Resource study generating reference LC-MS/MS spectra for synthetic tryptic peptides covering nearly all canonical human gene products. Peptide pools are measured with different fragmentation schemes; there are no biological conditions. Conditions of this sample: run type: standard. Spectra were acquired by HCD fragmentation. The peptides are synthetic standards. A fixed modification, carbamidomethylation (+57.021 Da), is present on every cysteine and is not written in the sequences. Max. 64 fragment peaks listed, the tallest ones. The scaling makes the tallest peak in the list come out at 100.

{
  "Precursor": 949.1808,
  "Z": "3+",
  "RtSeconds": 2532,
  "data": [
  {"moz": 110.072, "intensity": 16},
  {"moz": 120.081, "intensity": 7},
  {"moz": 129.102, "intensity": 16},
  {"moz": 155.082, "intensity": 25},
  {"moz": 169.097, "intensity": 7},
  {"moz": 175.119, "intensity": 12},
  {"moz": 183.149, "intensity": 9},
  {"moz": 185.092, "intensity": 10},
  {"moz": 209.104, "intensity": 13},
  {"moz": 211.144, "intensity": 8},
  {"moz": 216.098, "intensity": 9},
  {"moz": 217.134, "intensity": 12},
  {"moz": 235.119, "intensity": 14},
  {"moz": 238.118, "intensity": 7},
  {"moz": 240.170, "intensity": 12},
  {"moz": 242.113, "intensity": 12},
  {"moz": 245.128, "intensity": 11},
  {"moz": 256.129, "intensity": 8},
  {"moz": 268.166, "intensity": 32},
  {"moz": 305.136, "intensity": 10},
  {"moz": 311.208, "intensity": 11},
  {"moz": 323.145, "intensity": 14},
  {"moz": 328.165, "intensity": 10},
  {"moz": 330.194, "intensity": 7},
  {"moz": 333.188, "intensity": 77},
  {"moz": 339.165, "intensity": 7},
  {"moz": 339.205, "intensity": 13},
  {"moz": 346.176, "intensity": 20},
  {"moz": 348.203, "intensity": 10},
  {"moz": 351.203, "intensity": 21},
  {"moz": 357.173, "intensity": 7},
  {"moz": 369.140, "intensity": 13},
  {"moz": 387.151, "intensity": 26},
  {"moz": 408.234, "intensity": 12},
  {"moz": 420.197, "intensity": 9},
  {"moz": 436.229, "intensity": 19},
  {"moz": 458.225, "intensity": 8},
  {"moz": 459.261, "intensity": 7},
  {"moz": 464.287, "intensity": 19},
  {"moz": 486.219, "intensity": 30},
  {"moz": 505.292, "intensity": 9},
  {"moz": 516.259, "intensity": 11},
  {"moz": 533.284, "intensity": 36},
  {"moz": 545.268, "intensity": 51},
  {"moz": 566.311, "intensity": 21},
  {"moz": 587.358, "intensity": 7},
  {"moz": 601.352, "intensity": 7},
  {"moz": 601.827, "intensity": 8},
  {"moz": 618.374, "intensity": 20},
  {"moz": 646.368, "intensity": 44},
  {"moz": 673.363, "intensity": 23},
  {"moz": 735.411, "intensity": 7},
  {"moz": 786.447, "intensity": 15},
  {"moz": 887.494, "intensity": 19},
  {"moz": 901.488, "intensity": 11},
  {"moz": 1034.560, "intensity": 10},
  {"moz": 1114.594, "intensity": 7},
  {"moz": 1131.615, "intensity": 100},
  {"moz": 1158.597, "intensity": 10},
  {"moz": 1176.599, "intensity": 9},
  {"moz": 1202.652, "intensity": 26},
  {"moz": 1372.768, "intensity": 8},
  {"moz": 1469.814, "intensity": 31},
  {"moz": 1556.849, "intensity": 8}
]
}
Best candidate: LPHANIPSATSSLSPGLAPFTLKPDGTR
Confidence: 99%
Could also be: none found
PTMs: none
Chemical formula: C127H205N35O39
Calculated monoisotopic mass: 2844.5134 Da
Precursor error: +2.5 ppm
Cleavages seen: 18 of 27
Measured neutral mass: 2844.521 Da
Residues the ladder does not order: L1-P2, A4-N5, P7-A9, T10-S12, G16-L17, P24-D25, G26-T27
Peaks accounted for: 1131.615: y(10), 333.188: y(3), 545.268: y(5), 646.368: b(6), 533.284: b(5), 268.166: int(PGL), 1469.814: y(14), 1202.652: y(11), 155.082: int(PG), 673.363: y(6), 566.311: y(10)^2+, 346.176: int(PFT), 618.374: a(6), 887.494: y(8), 436.229: int(HANI), 110.072: imm H, 786.447: y(7), 323.145: int(HAN), 235.119: int(PH), 339.205: int(PGLA), 209.104: int(HA), 242.113: int(SPG), 175.119: y(1), 217.134: int(PF-28), 901.488: b(9), 516.259: b(5)-17, 245.128: int(PF), 1034.560: y(9), 1158.597: b(12)-18, 185.092: int(PS), 328.165: int(PFT-18), 348.203: b(3), 505.292: a(5), 420.197: int(PHAN), 216.098: y(4)-17^2+, 183.149: a(2), 1176.599: b(12), 1372.768: y(13), 211.144: b(2), 1556.849: y(15), 256.129: int(PSA), 601.827: y(11)^2+, 120.081: imm F, 169.097: int(AP), 1114.594: y(10)-17, 238.118: int(PSA-18), 330.194: b(3)-18, 459.261: int(PFTL), 735.411: y(14)^2+, 587.358: int(PFTLK)